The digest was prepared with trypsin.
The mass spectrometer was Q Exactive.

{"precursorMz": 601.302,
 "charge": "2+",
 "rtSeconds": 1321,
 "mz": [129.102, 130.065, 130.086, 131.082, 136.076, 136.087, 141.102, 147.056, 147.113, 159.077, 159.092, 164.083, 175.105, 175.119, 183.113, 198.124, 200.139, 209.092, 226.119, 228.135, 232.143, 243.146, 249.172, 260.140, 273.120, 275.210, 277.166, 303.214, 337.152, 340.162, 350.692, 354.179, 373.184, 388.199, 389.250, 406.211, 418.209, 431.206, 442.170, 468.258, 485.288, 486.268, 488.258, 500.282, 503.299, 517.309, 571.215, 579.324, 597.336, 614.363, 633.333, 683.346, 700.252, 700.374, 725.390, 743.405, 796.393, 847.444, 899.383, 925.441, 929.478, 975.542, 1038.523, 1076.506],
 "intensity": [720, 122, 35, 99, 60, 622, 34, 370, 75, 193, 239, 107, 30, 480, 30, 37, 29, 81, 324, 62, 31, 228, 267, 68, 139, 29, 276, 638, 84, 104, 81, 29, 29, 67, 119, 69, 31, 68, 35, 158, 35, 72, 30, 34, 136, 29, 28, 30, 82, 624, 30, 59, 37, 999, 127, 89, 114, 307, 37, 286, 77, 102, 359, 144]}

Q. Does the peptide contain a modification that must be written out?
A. No, none.

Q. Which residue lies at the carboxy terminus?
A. K, lysine.

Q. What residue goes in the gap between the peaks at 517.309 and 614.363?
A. The residue matching the gap of 97.054 is proline (P), residue mass 97.053.

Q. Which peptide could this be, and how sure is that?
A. TGNWEPQNKK
Assignment confidence: 0.99
Other candidates: n/a

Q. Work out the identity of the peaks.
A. y1 = 147.113, y2 = 275.210, y3 = 389.250, y4 = 517.309, y5 = 614.363, y6 = 743.405, y7 = 929.478, b2 = 159.077, b3 = 273.120, y1-18 = 129.102, y1-17 = 130.086, y4-17 = 500.282, y5-17 = 597.336, y6-18 = 725.390, b4-17 = 442.170, b5-17 = 571.215, a2 = 131.082, internal-PQN = 340.162, internal-PQNK = 468.258, imm(W) = 159.092
Further peaks fit a co-eluting peptide: INKFPAKNDR (2+), giving y1 = 175.119, b2 = 228.135, b4 = 503.299, y6 = 700.374, y7 = 847.444, y8 = 975.542